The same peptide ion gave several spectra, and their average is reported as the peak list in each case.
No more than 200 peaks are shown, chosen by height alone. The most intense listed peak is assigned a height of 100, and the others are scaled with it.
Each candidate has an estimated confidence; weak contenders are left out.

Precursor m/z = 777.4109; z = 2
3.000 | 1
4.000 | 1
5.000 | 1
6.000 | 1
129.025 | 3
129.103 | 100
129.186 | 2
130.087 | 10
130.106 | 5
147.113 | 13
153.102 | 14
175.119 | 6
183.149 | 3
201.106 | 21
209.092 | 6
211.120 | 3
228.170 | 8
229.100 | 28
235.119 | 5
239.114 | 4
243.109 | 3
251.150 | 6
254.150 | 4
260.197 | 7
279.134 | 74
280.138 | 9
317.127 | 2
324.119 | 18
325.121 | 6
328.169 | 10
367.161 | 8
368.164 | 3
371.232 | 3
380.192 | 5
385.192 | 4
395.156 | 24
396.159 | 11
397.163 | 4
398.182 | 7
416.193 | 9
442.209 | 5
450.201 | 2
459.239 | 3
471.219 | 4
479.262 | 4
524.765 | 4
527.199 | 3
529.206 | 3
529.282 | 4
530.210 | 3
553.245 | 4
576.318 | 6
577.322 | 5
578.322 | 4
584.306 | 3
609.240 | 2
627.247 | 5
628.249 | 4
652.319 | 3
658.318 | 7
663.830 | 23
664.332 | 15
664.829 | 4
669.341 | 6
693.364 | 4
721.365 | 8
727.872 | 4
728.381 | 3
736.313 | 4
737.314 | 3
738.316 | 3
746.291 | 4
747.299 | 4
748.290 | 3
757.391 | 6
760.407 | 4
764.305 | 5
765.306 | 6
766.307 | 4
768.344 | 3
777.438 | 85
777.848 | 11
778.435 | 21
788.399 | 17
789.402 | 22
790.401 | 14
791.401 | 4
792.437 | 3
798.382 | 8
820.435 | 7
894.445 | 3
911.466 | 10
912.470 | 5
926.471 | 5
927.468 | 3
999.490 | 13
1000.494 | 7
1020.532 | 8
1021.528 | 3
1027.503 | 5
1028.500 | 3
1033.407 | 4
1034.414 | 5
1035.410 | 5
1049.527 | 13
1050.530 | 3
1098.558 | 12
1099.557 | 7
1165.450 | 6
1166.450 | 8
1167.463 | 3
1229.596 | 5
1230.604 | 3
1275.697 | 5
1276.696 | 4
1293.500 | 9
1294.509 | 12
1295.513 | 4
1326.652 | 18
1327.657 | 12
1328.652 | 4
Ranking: {"VKPMVNQVELHPY": "high"}
Mods: none
Chemical formula: C71H112N18O19S
Calculated mass: 1552.8072 Da
Bonds covered: 10 of 12
Order taken from the database: N6-Q7, P12-Y13
Ion assignments: 279.134 -> y2, 416.193 -> y3, 529.282 -> y4, 658.318 -> y5, 757.391 -> y6, 999.490 -> y8, 1098.558 -> y9, 1229.596 -> y10, 1326.652 -> y11, 663.830 -> y11^2, 727.872 -> y12^2, 228.170 -> b2, 1275.697 -> b11, 398.182 -> y3-18, 328.169 -> internal-PMV, 380.192 -> internal-ELH, 442.209 -> internal-PMVN, 471.219 -> internal-NQVE, 479.262 -> internal-VELH, 669.341 -> internal-PMVNQV, 280.138 -> y2 13C, 664.332 -> y11^2 13C, 664.829 -> y11^2 13C2, 728.381 -> y12^2 13C, 1000.494 -> y8 13C, 1099.557 -> y9 13C, 1230.604 -> y10 13C, 1276.696 -> b11 13C, 1327.657 -> y11 13C, 1328.652 -> y11 13C2

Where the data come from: Species of origin: Escherichia coli. Fragmentation was done with HCD.